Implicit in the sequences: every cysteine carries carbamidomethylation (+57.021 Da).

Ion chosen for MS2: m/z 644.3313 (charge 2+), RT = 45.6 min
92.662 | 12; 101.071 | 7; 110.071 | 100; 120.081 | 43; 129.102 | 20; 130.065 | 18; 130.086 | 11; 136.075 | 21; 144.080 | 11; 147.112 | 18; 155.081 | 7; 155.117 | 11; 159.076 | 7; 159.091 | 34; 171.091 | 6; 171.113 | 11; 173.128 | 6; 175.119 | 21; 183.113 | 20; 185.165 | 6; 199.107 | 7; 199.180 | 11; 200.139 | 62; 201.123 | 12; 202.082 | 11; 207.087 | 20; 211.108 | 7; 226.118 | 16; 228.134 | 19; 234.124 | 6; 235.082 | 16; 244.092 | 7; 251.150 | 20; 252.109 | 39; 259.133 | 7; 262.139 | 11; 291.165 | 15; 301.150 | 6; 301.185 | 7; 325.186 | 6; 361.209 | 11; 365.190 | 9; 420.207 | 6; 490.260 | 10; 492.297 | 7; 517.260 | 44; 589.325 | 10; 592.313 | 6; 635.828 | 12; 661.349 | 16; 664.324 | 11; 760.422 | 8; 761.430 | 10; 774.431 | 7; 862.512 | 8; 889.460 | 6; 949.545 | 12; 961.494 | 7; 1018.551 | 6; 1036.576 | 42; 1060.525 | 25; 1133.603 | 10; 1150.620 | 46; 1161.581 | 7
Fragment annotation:
- 129.102: y1-H2O
- 130.086: y1-NH3
- 147.112: y1
- 200.139: a2
- 211.108: b2-NH3
- 228.134: b2
- 262.139: y2
- 361.209: y3
- 661.349: y6
- 774.431: y7
- 889.460: y8
- 1060.525: y10
Putative peptide: NLGNDLSNVVDK (99%)
Mods: none
Calculated monoisotopic mass: 1286.6466 Da
Precursor mass error: +1.1 ppm
Protein: BPI fold-containing family A member 2 (BPIFA2, Q96DR5)
Position in protein: 24-35
Protein's organism: Homo sapiens
Peptide ends: one end was not made by the enzyme

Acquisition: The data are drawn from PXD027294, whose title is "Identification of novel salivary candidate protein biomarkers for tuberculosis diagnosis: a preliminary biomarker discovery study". This sample is of Homo sapiens origin. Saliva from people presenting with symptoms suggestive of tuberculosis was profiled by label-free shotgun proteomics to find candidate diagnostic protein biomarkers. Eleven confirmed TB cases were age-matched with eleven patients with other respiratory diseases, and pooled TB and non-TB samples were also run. Digestion enzyme: trypsin. Instrument used: Q Exactive. Fragmentation used: HCD.